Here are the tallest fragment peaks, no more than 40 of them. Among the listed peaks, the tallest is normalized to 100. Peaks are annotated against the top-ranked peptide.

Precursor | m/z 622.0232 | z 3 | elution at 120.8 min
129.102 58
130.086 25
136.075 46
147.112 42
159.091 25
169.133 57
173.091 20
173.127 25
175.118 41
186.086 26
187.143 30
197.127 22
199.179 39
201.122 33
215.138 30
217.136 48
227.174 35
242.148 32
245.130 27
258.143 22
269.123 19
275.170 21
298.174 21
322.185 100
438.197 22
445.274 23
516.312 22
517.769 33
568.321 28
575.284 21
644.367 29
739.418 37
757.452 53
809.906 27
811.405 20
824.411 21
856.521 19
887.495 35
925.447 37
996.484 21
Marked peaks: y1 +K (147.112), y2 +Q (275.170), y4 +AV (445.274), y5 +A (516.312), y6 +Q (644.367), y7 +L (757.452), y8 +V (856.521), y15²⁺ (739.418), b2 +LT (215.138), b9 (824.411), y1-H2O (129.102), y1-NH3 (130.086), y2-NH3 (258.143), b2-H2O (197.127), b3-H2O (298.174), a2 (187.143), int(AAV) (242.148), int(PPGGE) (438.197)
First choice: LTTAPPGGELAVLQAAVQK (99%)
Molecular formula: C83H142N22O26 | Error: +0.6 ppm | Explained intensity: 41% | Cleavages seen: 10 of 18 | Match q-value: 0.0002 | From protein: Triokinase/FMN cyclase (TKFC, A0A671VJH6) | Taxon: Sparus aurata | Order taken from the database: L1-T2, T3-A4, P5-E9, L10-A11, A16-V17

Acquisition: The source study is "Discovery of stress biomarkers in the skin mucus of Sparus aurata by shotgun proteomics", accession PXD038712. The analysed material came from Sparus aurata. Conditions of this sample: material: skin mucus; treatment: hypoxia. The enzyme used for digestion was trypsin. Acquisition instrument: Q Exactive.